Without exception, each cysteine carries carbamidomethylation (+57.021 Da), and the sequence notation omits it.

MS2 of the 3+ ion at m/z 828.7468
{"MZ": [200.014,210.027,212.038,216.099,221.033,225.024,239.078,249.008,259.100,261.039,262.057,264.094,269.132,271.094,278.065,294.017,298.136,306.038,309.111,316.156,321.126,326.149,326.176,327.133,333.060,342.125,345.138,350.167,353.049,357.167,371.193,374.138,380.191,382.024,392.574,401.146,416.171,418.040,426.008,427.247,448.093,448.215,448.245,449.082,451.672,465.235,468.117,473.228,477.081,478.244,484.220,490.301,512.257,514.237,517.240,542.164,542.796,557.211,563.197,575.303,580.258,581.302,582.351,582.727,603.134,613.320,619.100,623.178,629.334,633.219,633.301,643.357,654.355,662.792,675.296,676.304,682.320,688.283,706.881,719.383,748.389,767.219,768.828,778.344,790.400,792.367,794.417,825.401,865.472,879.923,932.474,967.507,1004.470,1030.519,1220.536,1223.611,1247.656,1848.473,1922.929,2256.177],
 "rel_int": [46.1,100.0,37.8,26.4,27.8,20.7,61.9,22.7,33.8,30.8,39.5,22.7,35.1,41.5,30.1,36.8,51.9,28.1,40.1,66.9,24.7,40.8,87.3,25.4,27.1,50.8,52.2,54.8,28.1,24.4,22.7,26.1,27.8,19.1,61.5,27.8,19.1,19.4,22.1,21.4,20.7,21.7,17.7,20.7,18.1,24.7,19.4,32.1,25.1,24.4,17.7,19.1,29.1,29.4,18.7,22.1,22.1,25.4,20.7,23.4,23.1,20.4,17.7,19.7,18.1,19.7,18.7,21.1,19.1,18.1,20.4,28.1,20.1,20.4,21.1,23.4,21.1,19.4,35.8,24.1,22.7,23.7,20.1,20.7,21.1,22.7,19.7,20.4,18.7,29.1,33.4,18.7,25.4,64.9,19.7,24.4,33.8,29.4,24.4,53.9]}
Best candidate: NNPVEADGAGKPSYHALLSSMLGR
Probability: 60%
Close rivals: anything else - 40%
Peak labels: {"b3": 326.149, "y10^2+": 542.796, "y6-NH3": 633.301, "y20^2+": 1030.519, "b13-NH3": 1220.536, "y11": 1247.656, "y22": 2256.177}

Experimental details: The sample comes from Saccharomyces cerevisiae. Recorded for this sample: material: mitochondria. Enzyme used for proteolysis: trypsin. The spectra were recorded on impact II. Peaks come from MaxQuant's processed lists, in which most multiply charged fragments are given as 1+.